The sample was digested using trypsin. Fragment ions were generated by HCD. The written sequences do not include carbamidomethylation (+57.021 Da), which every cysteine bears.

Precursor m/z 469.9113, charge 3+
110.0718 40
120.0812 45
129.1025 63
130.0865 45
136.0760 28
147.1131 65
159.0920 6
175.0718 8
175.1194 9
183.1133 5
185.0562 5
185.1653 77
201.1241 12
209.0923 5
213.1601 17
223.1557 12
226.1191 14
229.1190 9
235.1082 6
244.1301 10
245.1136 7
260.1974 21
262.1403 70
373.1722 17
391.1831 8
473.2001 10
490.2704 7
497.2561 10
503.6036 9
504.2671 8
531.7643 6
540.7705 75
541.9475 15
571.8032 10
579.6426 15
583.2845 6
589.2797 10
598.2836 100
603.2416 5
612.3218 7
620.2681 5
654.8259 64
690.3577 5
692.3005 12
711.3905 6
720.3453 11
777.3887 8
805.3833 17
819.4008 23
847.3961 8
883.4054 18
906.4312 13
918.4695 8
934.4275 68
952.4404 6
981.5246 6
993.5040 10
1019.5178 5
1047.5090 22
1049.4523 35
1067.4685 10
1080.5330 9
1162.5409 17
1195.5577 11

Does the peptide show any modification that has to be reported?
Yes, the peptide bears deamidation on N11.

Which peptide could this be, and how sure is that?
VLDSGFREIEN[Deamidated]K
Probability correct: 0.99

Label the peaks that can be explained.
147.1131 is y1; 262.1403 is y2; 391.1831 is y3; 504.2671 is y4; 993.5040 is y8; 497.2561 is y8^2; 1080.5330 is y9; 540.7705 is y9^2; 1195.5577 is y10; 598.2836 is y10^2; 654.8259 is y11^2; 213.1601 is b2; 129.1025 is y1-18; 130.0865 is y1-17; 244.1301 is y2-18; 245.1136 is y2-17; 373.1722 is y3-18; 918.4695 is y7-18; 531.7643 is y9-18^2; 589.2797 is y10-18^2; 185.1653 is a2; 201.1241 is LD-28 internal; 229.1190 is LD internal; 120.0812 is imm(F)

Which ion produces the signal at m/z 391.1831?
The identity of the m/z 391.1831 peak is y3: the last 3 residues (ENK), charge 1+.

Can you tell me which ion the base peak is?
The annotation at m/z 598.2836 is y10^2, which stands for the last 10 residues (DSGFREIENK), charge 2+.

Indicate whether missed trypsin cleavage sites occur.
1 missed: after R7.

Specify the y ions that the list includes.
y1, y2, y3, y4, y8, y9, y10 and y11.